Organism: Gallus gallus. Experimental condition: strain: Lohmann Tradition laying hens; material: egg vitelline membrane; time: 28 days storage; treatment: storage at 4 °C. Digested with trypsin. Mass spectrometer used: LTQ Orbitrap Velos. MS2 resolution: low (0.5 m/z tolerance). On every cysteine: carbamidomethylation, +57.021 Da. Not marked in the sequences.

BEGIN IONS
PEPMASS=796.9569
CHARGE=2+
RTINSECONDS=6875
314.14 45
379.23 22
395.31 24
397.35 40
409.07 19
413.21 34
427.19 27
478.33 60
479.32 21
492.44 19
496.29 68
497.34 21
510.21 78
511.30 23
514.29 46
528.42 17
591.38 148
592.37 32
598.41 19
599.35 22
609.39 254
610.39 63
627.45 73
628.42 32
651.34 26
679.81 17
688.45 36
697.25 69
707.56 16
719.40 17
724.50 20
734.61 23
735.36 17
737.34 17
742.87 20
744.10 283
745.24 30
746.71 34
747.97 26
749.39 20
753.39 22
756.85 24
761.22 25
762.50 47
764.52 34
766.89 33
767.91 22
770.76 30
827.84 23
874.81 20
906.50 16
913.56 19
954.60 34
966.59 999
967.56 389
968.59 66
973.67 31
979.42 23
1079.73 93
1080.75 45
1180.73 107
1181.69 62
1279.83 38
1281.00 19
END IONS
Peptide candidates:
1. TVIVTIPAFEFSLR (firm)
Mods: none
Chemical formula: C76H121N17O20
Bonds covered: 6 of 13
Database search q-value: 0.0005
From protein: Apolipoprotein B (APOB, A0A8V0XV56)
Observed mass: 1591.899 Da
Stretches of unproven order: T1-I3, A8-F9, E10-R14
Fragment matches:
966.59,y8
967.56,y8 iso1
609.39,b6-H2O
1180.73,y10
1079.73,y9
627.45,b6
496.29,b5-H2O
610.39,b6-H2O iso1
1181.69,y10 iso1
514.29,b5
314.14,b3
1080.75,y9 iso1
1279.83,y11
413.21,b4
628.42,b6 iso1
651.34,y5
395.31,b4-H2O
599.35,a6
497.34,b5-H2O iso1
724.50,b7
1281.00,y11 iso1